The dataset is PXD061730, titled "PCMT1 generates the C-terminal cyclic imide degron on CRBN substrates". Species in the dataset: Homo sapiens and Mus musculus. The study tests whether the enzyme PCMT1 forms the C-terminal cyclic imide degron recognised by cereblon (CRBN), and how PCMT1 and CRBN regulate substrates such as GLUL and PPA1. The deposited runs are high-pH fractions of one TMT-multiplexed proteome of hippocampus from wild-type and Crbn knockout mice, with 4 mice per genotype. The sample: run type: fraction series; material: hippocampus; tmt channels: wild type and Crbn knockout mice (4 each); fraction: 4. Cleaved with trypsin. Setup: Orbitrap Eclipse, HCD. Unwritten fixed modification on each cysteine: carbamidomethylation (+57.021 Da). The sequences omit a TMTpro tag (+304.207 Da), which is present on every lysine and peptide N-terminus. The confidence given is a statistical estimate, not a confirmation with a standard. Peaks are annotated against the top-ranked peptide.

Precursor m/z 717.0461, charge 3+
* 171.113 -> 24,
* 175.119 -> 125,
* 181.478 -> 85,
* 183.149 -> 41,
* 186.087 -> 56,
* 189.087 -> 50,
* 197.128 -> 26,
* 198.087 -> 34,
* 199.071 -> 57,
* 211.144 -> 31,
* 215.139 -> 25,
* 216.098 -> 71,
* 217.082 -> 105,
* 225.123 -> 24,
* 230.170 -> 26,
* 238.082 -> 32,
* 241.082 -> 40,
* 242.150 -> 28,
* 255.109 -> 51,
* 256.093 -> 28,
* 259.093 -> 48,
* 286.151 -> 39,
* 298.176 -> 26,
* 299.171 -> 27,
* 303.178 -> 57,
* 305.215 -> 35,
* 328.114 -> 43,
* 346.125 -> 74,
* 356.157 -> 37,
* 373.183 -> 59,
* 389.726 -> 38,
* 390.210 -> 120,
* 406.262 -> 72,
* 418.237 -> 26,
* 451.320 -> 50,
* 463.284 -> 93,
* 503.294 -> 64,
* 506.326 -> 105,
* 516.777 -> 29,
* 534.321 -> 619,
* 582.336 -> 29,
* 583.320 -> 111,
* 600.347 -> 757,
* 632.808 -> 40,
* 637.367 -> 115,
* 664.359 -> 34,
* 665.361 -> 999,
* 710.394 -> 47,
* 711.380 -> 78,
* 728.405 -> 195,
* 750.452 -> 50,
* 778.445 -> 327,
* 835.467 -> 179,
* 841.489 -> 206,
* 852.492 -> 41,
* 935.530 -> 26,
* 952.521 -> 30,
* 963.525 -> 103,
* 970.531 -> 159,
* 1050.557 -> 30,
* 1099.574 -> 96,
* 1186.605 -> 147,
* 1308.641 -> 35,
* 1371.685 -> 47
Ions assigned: internal LG at 171.113, y(1) at 175.119, internal PL-CO at 183.149, internal GQ at 186.087, internal SE-CO at 189.087, internal QS-H2O at 198.087, internal SE-H2O at 199.071, internal PL at 211.144, internal QS at 216.098, internal SE at 217.082, internal EE-H2O at 241.082, internal LQ at 242.150, internal EE at 259.093, y(2)-NH3 at 286.151, internal PLS at 298.176, internal LGQ at 299.171, y(2) at 303.178, intact tag at 305.215, internal SEE-H2O at 328.114, internal SEE at 346.125, y(3)-NH3 at 373.183, y(3) at 390.210, b(1) at 406.262, b(2) at 463.284, y(4) at 503.294, a(3) at 506.326, b(3) at 534.321, y(5)-H2O at 582.336, y(5)-NH3 at 583.320, y(5) at 600.347, a(4) at 637.367, b(4) at 665.361, y(6)-H2O at 710.394, y(6) at 728.405, a(5) at 750.452, b(5) at 778.445, b(6) at 835.467, y(7) at 841.489, a(7) at 935.530, y(8)-H2O at 952.521, b(7) at 963.525, y(8) at 970.531, b(8) at 1050.557, y(9) at 1099.574, y(10) at 1186.605, b(10) at 1308.641, y(12) at 1371.685
Putative peptide: TGAMLGQSEELQPLSQR
Posterior probability: 99%
Modifications: only the fixed ones; Calculated monoisotopic mass: 2148.1170 Da; Precursor mass error: -0.2 ppm; Matched intensity: 90%; Bond coverage: 16 of 16; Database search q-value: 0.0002; Protein: MKIAA1065 protein (Epn2, Q69ZS5); Protein positions: 228-244; Order not fixed by the main ion series: none